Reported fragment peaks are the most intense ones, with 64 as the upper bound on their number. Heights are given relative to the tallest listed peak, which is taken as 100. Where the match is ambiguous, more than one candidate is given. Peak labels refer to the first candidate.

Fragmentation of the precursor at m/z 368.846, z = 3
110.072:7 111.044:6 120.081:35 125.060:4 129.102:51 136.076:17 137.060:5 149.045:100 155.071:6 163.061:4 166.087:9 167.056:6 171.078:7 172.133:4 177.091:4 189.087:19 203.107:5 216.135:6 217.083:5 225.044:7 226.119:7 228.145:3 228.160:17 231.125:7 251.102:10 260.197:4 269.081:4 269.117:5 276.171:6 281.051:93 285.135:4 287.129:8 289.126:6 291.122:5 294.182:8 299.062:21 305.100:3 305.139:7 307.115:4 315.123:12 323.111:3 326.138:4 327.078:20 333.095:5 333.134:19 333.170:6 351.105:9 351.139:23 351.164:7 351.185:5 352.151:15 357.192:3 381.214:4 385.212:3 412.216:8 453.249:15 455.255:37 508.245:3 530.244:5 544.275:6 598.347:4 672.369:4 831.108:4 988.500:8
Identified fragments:
| m/z | ion |
|---|---|
| 120.081 | imm. F |
| 136.076 | imm. Y |
| 166.087 | y1 |
| 189.087 | a2 |
| 217.083 | b2 |
| 276.171 | y2-H2O |
| 294.182 | y2 |
| 381.214 | y3 |
| 544.275 | y4 |
| 672.369 | y5 |
Top candidate: SETDKYSKF
Confidence: fairly high, 90%
Could also be: none
PTMs: none; Formula: C49H73N11O18; Monoisotopic mass: 1103.5135 Da; Backbone bonds with an ion: 6 of 8; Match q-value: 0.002; From protein: Cysteine--tRNA ligase, cytoplasmic (CARS1, P49589); Location: 693-701; Organism: Homo sapiens; Residues the ladder does not order: S1-E2, T3-D4

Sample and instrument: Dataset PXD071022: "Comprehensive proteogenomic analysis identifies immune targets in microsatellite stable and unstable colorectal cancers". Organism of origin: Homo sapiens. The sample: material: primary tumor tissue (sigmoid colon); clinical group: colon adenocarcinoma; extract: HLA class I peptides (W6/32 immunoprecipitation). Which protease was used? None; the peptides were measured undigested. The instrument in this experiment was Orbitrap Ascend.